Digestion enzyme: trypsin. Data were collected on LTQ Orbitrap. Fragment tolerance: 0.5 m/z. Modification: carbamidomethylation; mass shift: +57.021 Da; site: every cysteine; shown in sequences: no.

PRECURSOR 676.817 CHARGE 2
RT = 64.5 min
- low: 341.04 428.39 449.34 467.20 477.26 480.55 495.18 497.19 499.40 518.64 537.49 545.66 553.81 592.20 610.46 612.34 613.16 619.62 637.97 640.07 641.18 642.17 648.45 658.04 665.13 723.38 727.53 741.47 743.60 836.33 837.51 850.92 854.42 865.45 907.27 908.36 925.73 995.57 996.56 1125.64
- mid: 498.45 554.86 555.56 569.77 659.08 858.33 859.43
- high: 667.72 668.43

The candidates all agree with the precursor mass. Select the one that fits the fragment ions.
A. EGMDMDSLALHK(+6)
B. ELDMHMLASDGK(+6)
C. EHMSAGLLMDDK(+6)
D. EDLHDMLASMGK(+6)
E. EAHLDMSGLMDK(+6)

Final answer: D, EDLHDMLASMGK(+6).

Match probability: 0.99
Fragment assignments: 428.39 [y4], 498.45 [y9^2+], 554.86 [y10^2+], 610.46 [b5], 667.72 [parent-H2O^2+], 723.38 [b6-H2O], 743.60 [y7], 858.33 [y8], 859.43 [y8 isotope], 925.73 [b8], 995.57 [y9], 1125.64 [b10-H2O]